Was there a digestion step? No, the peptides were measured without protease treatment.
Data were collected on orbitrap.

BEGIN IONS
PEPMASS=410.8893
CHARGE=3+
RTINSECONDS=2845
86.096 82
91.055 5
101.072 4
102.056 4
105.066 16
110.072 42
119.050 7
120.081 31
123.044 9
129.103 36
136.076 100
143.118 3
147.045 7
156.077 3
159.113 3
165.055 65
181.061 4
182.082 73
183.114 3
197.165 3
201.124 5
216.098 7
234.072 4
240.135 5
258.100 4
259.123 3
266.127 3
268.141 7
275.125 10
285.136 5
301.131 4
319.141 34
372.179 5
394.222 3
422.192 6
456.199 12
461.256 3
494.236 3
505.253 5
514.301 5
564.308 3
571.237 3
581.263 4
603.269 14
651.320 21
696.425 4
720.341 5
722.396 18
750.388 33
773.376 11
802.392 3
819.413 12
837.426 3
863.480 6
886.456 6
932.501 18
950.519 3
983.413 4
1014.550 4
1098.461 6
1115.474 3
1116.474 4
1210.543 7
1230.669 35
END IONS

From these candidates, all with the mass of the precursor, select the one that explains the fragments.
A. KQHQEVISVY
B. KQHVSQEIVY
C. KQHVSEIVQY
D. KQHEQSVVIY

A, KQHQEVISVY. Series b and y, matched ions: 7 for A, 4 for B, 4 for C and 4 for D.

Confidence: 0.99
Matched peaks: 86.10: imm L/I, 101.07: imm Q, 102.06: imm E, 110.07: imm H, 136.08: imm Y, 182.08: y1, 183.11: internal IS-H2O, 201.12: internal IS, 240.14: b2-NH3, 266.13: internal QH, 394.22: b3, 494.24: internal HQEV, 505.25: b4-NH3, 651.32: b5, 722.40: a6, 750.39: b6, 819.41: y7-H2O, 837.43: y7, 863.48: b7, 932.50: b8-H2O, 950.52: b8